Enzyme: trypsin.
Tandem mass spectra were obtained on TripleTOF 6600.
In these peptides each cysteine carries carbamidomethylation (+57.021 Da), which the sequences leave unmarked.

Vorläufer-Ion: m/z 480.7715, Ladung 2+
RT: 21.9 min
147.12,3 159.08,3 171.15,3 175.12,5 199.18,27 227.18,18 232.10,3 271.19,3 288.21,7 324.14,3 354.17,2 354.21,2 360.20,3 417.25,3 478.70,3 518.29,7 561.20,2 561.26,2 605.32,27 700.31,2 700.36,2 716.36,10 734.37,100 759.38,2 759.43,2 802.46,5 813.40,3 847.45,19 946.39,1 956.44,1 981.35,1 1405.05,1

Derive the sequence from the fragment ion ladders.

The precursor m/z of 480.7715 at charge 2+ translates to a neutral mass of 959.528 Da.

Take water plus a proton (19.018) as the start and read the y series from the C-terminus:
y2 288.21: +269.19 = a gap that fits L/I + R (order open)
y3 417.25: +129.04 = E
y4 518.29: +101.04 = T
y5 605.32: +87.03 = S
y6 734.37: +129.05 = E
y7 847.45: +113.08 = L/I
Between the last y ion and the whole peptide (MH+): 113.09 = L/I

So far the sequence reads LLESTE<gap 269.19>, with masses in place of the unread parts. Mass does not tell L from I, so L stands for either.

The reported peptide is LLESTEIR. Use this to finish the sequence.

Gap 269.19 -> IR (269.185)
Its calculated mass is 959.529 Da, and the precursor gives 959.528.

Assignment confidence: 0.99
Matched peaks: 288.21 = y(2) +IR, 417.25 = y(3) +E, 518.29 = y(4) +T, 605.32 = y(5) +S, 734.37 = y(6) +E, 847.45 = y(7) +L, 227.18 = b(2) +LL, 716.36 = y(6)-H2O, 199.18 = a(2)